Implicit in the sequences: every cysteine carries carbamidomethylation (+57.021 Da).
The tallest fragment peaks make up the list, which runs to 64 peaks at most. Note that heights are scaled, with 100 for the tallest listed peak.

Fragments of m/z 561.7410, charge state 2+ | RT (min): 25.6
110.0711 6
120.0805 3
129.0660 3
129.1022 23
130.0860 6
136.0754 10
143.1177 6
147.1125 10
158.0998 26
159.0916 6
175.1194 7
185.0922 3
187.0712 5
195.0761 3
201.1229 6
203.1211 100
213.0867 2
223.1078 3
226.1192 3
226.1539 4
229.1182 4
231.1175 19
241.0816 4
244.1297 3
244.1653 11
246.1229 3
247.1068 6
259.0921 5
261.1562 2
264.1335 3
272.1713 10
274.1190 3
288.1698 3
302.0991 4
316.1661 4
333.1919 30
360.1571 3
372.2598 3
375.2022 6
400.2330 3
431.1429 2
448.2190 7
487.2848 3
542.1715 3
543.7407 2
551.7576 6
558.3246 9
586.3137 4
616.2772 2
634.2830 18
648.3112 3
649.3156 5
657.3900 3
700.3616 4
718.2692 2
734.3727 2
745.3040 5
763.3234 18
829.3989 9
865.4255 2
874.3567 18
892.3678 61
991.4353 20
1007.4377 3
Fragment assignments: y1 +K at 147.1125, y2 +W at 333.1919, y3 +D at 448.2190, y5 +GE at 634.2830, y6 +E at 763.3234, y7 +E at 892.3678, y8 +V at 991.4353, b2 +MV at 231.1175, b3 +E at 360.1571, y1-H2O at 129.1022, y1-NH3 at 130.0860, y2-NH3 at 316.1661, y5-H2O at 616.2772, y7-H2O at 874.3567, a2 at 203.1211, internal-EG at 187.0712, internal-VE-CO at 201.1229, internal-VE at 229.1182, internal-EE-H2O at 241.0816, internal-EE at 259.0921, internal-GED at 302.0991, internal-EGED at 431.1429, imm(W) at 159.0916
Interpretation: MVEEGEDWK (99%)
Modified residues: none
Mass error: -2.2 ppm
Matched intensity: 65%
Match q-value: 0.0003
Measured neutral mass: 1121.467 Da
Termini: one end was not made by the enzyme

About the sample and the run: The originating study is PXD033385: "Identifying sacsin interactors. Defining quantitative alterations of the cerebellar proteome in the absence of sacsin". The study's record names Homo sapiens and Mus musculus. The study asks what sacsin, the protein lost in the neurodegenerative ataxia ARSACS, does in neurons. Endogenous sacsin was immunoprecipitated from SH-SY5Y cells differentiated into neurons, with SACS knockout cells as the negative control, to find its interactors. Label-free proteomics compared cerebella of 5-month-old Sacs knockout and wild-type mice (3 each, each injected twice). Experimental condition: strain: C57BL/6; material: cerebellum; genotype: Sacs knockout; extract: whole tissue lysate (8 M urea); method: Orbitrap Exploris 480. Proteins were digested with trypsin. The experiment used HCD for fragmentation.